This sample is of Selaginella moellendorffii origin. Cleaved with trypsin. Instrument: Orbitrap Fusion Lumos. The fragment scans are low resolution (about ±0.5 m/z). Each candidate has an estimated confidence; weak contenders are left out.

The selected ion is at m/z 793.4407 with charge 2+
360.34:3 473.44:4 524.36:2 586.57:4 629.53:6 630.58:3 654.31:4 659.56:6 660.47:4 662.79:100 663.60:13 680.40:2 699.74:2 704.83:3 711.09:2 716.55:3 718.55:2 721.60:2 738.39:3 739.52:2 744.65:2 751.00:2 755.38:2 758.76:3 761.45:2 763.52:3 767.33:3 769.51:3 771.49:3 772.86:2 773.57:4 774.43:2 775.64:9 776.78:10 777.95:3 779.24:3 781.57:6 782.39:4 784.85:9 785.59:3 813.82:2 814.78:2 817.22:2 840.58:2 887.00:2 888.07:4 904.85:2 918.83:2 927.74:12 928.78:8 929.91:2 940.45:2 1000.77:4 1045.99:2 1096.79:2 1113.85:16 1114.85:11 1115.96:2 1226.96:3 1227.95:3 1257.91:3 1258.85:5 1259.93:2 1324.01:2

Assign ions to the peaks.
{"y6": 586.57, "y7": 699.74, "y8": 813.82, "y9": 927.74, "y10": 1113.85, "y12": 1324.01, "y12^2": 662.79, "b5": 659.56, "b6": 773.57, "b8": 1000.77, "precursor-H2O^2": 784.85, "b6 isotope": 774.43, "y9 isotope": 928.78, "y10 isotope": 1114.85}

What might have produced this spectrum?
FDPLWNNIILGGVK - 0.99